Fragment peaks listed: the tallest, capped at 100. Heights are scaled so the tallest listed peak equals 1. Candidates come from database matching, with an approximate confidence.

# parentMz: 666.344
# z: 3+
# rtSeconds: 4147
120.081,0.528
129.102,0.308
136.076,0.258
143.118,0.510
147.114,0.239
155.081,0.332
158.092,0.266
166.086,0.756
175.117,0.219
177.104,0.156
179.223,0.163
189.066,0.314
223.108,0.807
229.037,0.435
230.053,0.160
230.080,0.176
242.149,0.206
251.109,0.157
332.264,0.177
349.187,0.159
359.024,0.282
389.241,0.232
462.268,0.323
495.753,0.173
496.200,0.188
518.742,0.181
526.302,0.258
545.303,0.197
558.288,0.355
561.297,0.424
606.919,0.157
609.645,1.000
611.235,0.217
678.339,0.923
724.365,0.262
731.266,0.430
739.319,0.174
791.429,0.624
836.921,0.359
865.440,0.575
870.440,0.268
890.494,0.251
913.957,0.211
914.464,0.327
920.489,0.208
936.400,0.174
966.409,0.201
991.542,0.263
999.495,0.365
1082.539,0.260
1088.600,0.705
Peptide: GLPGPEDDKPTVISELSSR (99%)
Modified residues: none; Intensity explained: 41%; Bond coverage: 11 of 18; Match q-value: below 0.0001; Protein: SH3 and multiple ankyrin repeat domains protein 3 (SHANK3, Q9BYB0); Residues: 1557-1575; Residues whose order the peaks leave open: G1-L2, P5-K9, S14-E15
Peak identities: 175.117 -> y1, 349.187 -> y3, 462.268 -> y4, 678.339 -> y6, 791.429 -> y7, 890.494 -> y8, 991.542 -> y9, 1088.600 -> y10, 836.921 -> y15^2+, 865.440 -> y16^2+, 913.957 -> y17^2+, 609.645 -> y17^3+, 158.092 -> y1-17, 143.118 -> a2, 611.235 -> int PGPEDD, 914.464 -> y17^2+ isotope

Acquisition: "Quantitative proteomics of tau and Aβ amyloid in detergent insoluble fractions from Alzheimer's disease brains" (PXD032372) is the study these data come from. The biological material was derived from Homo sapiens. Sample conditions: material: frontal cortex; clinical group: Alzheimer's disease. Digestion protease: trypsin. Run on Orbitrap Eclipse, fragmented with HCD.